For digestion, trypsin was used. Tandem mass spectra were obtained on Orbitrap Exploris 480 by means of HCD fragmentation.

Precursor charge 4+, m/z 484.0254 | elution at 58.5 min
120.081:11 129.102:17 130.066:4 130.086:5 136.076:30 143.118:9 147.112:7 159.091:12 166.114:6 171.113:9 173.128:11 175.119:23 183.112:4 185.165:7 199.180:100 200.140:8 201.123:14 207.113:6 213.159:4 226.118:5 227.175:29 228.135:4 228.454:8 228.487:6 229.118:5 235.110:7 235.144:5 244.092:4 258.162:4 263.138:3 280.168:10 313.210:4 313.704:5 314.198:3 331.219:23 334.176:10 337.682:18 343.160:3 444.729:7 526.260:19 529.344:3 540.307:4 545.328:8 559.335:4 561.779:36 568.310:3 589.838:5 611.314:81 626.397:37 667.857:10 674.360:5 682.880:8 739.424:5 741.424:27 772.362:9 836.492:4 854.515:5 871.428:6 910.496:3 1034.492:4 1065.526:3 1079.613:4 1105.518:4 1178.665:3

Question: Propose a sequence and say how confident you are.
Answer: VENLLWVDKYKPTSLK
Assignment confidence: 99%

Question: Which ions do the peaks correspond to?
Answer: y1+ 147.11 | y5+ 545.33 | y7+ 836.49 | y9+ 1079.61 | y9++ 540.31 | y10+ 1178.67 | y10++ 589.84 | y11++ 682.88 | y12++ 739.42 | b2+ 229.12 | b3+ 343.16 | y1-H2O+ 129.10 | y1-NH3+ 130.09 | y11-NH3++ 674.36 | a2+ 201.12 | Y immonium 136.08 | W immonium 159.09

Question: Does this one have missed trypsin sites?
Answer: Count: 1. Location: after K9.

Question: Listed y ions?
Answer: y1, y5, y7, y9, y10, y11 and y12.

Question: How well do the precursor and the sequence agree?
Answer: The computed m/z is 484.0253; the error is therefore +0.2 ppm.

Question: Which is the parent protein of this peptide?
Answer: Replication factor C subunit 1 (RFC1, P35251), residues 581 to 596.